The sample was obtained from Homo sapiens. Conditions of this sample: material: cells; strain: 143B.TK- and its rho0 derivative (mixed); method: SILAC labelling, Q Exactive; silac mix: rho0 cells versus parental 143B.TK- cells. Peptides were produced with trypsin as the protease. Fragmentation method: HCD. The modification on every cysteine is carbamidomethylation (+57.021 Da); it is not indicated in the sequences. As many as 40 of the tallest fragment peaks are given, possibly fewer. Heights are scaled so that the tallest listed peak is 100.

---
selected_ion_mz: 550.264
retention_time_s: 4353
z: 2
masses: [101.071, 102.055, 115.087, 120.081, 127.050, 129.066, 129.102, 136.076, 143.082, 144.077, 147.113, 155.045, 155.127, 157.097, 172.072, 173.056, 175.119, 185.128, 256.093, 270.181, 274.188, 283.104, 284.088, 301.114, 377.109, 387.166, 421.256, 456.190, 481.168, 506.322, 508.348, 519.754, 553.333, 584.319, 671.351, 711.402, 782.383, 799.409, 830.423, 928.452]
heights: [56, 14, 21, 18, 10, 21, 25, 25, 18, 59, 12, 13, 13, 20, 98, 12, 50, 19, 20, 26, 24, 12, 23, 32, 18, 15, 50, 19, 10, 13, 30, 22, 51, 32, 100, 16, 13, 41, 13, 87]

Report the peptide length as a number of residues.
A total of 8 residues.

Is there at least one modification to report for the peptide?
Yes, this peptide carries carbamylation on the N-terminus.

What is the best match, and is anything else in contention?
[Carbamyl]-QEQSYFVR
ID confidence: firm, 99%

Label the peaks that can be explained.
175.119 is y1 | 274.188 is y2 | 421.256 is y3 | 584.319 is y4 | 671.351 is y5 | 799.409 is y6 | 928.452 is y7 | 172.072 is b1 | 301.114 is b2 | 782.383 is y6-17 | 283.104 is b2-18 | 284.088 is b2-17 | 144.077 is a1 | 101.071 is immonium Q | 102.055 is immonium E | 120.081 is immonium F | 136.076 is immonium Y

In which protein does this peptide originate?
Perilipin-3 (PLIN3, O60664), residues 231 to 238.